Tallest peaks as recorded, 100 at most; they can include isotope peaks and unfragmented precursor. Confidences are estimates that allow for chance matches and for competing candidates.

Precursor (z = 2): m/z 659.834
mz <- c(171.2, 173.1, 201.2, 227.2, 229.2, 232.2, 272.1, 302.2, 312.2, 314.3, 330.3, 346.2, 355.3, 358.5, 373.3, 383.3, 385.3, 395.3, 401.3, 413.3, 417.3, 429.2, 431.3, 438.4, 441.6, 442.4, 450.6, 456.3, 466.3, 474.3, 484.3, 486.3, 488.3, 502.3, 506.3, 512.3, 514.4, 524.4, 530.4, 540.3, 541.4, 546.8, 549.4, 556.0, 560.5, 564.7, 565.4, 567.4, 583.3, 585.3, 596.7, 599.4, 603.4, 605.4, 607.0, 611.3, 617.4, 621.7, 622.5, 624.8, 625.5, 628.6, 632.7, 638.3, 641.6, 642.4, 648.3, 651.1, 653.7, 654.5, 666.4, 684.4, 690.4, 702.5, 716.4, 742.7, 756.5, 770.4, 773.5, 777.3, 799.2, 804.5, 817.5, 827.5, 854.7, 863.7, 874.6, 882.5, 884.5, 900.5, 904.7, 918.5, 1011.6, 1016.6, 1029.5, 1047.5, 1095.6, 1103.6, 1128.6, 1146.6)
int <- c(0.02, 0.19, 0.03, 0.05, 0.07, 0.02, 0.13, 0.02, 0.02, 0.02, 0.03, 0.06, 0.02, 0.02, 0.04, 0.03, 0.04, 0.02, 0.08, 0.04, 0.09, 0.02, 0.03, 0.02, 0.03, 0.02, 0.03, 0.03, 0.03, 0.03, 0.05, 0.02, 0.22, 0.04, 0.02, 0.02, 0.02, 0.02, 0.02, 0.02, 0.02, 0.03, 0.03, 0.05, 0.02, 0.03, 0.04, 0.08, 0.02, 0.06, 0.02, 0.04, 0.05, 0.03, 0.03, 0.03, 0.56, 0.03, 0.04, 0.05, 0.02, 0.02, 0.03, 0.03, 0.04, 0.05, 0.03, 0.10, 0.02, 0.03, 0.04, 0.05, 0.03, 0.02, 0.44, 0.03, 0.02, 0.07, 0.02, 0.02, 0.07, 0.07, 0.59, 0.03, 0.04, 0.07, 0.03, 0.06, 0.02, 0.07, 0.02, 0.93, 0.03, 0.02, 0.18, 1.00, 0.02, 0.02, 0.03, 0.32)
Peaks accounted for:
232.2: y2
346.2: y3
417.3: y4
488.3: y5
617.4: y6
716.4: y7
817.5: y8
918.5: y9
1047.5: y10
1146.6: y11
173.1: b2
272.1: b3
401.3: b4
502.3: b5
603.4: b6
702.5: b7
599.4: y6-H2O
1029.5: y10-H2O
1128.6: y11-H2O
383.3: b4-H2O
484.3: b5-H2O
585.3: b6-H2O
684.4: b7-H2O
884.5: b9-H2O
373.3: a4
474.3: a5
651.1: prec-H2O++
Potential peptides:
* TAVETTVEAANGR, 99%
PTMs: none | Calculated monoisotopic mass: 1317.6525 Da | Share of listed intensity explained: 69% | Order taken from the database: T1-A2, G12-R13

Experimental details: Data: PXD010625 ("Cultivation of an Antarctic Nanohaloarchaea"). Sample details: run type: fraction series; organism: Candidatus Nanohaloarchaeum antarcticus with Halorubrum lacusprofundi (enrichment co-culture); material: cells (whole cell protein extract); extract: SDS-PAGE gel slice, in-gel trypsin digest; fraction: gel slice below 52 kDa. The proteins were cleaved with trypsin. Instrument of acquisition: Orbitrap Fusion Lumos. Fragment masses are of low resolution, good to about 0.5 m/z.